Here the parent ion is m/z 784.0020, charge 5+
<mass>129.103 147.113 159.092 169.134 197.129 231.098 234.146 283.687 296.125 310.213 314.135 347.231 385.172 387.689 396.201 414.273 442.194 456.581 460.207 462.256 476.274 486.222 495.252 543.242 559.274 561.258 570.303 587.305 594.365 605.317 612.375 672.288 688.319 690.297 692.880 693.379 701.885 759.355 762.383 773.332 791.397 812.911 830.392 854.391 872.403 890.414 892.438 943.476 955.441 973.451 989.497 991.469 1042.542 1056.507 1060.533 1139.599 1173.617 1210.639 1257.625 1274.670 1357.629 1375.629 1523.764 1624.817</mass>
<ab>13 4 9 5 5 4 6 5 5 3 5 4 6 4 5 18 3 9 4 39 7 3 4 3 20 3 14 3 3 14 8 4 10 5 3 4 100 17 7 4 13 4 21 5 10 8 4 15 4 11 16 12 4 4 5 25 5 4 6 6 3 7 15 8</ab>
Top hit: LREYVESQLQRTETGATETVTPSEAPVLAAEPEADK - 90%
Theoretical neutral mass: 3914.9385 Da; Precursor mass error: +8.9 ppm; Bond coverage: 12 of 35; Protein match: Thioredoxin domain-containing protein 5 (TXNDC5, Q8NBS9); Species: Homo sapiens; Observed mass: 3914.974 Da
Fragment ions: 147.11 y1, 559.27 y5, 688.32 y6, 759.36 y7, 830.39 y8, 943.48 y9, 1042.54 y10, 1139.60 y11, 570.30 y11++, 1210.64 y12, 1523.76 y15, 762.38 y15++, 1624.82 y16, 812.91 y16++, 701.89 b11++, 129.10 y1-H2O, 692.88 b11-H2O++, 169.13 internal PV-CO, 197.13 internal PV, 231.10 internal TE, 296.13 internal PSE-H2O, 310.21 internal PVL, 314.14 internal PSE, 385.17 internal PSEA, 693.38 b11-H2O++ isotope

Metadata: Sample from Homo sapiens. Tandem mass spectra were obtained by HCD.